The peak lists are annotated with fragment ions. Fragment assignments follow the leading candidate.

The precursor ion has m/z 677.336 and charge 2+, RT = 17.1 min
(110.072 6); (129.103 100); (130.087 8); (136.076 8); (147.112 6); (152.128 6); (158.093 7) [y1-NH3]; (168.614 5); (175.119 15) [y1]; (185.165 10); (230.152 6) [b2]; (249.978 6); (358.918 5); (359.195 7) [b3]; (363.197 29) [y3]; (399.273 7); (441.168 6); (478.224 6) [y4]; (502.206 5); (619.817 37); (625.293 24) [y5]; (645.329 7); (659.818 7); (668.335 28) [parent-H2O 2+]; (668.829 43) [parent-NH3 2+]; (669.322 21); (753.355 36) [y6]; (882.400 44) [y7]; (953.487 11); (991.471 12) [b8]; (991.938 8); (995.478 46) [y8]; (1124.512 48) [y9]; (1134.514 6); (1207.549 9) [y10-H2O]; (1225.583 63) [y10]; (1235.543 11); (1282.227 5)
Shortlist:
* KTELEQFDTSR [almost certain]
Mods: none; Chemical formula: C57H92N16O22; Calculated mass: 1352.6572 Da; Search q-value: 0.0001; Residues whose order the peaks leave open: T9-S10

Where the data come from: The sample analysed here came from Desulfofundulus sp. TPOSR. Experimental condition: strain: TPOSR (DSM 110707); genome: GCF_011393055.1; material: cells; treatment: lactate (20 mM) as electron donor; time: mid-exponential phase. Peptides were generated by digestion with trypsin. Run on Orbitrap Exploris 480, fragmented with HCD.